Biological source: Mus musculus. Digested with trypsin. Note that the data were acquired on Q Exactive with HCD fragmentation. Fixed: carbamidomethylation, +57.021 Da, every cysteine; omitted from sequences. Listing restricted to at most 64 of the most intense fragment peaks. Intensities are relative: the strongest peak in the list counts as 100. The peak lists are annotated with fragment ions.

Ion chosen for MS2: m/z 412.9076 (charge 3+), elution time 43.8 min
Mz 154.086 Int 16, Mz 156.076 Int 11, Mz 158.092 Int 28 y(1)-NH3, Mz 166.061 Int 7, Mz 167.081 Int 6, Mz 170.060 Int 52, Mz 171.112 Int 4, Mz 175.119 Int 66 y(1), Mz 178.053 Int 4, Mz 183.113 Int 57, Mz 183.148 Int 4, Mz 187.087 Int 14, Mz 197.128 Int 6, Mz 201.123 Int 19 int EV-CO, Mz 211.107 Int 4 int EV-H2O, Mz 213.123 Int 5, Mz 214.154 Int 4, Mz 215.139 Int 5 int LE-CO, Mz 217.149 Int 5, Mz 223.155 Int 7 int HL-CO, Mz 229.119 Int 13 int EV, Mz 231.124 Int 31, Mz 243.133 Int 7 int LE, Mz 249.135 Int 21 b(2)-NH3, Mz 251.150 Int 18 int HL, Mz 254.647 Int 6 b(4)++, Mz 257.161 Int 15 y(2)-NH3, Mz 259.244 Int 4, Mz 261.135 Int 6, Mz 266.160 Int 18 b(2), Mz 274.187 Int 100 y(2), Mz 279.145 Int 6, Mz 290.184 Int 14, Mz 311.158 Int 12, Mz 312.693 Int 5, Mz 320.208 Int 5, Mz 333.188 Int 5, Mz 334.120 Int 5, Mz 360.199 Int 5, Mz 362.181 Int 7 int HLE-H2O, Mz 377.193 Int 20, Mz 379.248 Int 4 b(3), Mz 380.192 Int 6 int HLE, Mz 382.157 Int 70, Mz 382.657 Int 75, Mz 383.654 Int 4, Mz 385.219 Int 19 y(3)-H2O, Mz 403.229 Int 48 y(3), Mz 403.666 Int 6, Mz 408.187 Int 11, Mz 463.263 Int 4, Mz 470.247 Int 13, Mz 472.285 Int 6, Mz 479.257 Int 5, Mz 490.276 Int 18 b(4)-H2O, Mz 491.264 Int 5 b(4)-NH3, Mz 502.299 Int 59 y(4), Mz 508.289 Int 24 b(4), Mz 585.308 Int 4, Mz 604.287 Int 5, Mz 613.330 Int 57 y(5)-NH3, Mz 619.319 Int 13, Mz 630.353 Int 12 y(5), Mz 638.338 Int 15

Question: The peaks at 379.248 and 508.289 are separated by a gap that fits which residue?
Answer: The interval measures 129.041 and matches glutamate (E), residue mass 129.043.

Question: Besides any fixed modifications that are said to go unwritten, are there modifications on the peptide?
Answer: No modification to report.

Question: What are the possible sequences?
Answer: KHLEVQVEVR, 99%

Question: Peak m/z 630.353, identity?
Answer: Ion y(5) is the peak at m/z 630.353: the last 5 residues (QVEVR), charge 1+.

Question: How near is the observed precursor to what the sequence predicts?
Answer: Theoretical m/z 412.9068; mass error +1.9 ppm.

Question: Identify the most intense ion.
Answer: The ion y(2) accounts for m/z 274.187: the last 2 residues (VR), charge 1+.